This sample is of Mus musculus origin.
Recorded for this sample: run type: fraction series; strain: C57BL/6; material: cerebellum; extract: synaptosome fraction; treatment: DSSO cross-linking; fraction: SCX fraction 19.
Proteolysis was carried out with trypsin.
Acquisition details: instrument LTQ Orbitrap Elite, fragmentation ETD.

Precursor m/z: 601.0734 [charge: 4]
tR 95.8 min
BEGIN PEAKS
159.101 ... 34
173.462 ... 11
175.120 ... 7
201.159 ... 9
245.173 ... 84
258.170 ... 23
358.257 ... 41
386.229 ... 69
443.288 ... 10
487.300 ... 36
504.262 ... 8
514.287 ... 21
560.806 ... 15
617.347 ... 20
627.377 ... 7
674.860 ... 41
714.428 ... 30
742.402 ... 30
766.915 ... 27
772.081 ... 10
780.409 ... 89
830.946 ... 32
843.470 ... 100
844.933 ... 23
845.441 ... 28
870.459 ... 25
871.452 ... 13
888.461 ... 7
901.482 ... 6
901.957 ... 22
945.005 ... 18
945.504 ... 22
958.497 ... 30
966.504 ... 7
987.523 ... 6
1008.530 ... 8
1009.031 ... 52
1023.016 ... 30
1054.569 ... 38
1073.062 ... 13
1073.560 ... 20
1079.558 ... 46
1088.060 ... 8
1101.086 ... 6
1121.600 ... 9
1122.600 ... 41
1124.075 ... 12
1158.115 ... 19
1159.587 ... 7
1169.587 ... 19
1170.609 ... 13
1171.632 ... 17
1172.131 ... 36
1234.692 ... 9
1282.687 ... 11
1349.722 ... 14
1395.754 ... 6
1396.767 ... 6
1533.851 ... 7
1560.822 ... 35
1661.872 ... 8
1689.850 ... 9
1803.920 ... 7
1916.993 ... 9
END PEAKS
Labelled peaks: 175.12 y1 +R | 159.10 z1 +R | 258.17 z2 +V | 386.23 z3 +Q | 514.29 z4 +Q | 627.38 z5 +I | 742.40 z6 +D | 870.46 z7 +Q | 504.26 z8 2+ +H | 560.81 z9 2+ +L | 617.35 z10 2+ +I | 674.86 z11 2+ +D | 780.41 z13 2+ +NP | 844.93 z14 2+ +E | 901.96 z15 2+ +N | 958.50 z16 2+ +L | 1023.02 z17 2+ +E | 1079.56 z18 2+ +L | 772.08 z19 3+ +R | 245.17 c2 +AR | 358.26 c3 +L | 487.30 c4 +E | 714.43 c6 +LN | 843.47 c7 +E | 1054.57 c9 +NP | 1169.59 c10 +D | 1282.69 c11 +I | 1395.75 c12 +L | 766.92 c13 2+ +H | 830.95 c14 2+ +Q | 888.46 c15 2+ +D | 945.01 c16 2+ +I | 1009.03 c17 2+ +Q | 1073.06 c18 2+ +Q | 1122.60 c19 2+ +V | 1008.53 z8+H | 1234.69 z10+H | 1349.72 z11+H | 1560.82 z13+H | 1916.99 z16+H | 845.44 z14 2+ isotope | 945.50 c16 2+ isotope | 1073.56 c18 2+ isotope | 1396.77 c12 isotope
Proposed sequence: ARLELNENPDILHQDIQQVR
Confidence in the match: 0.99
Mods: none
Chemical formula: C102H169N33O34
Precursor error: +5.6 ppm
Cleavages seen: 18 of 19
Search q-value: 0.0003
Measured neutral mass: 2400.264 Da
Residues the ladder does not order: N8-P9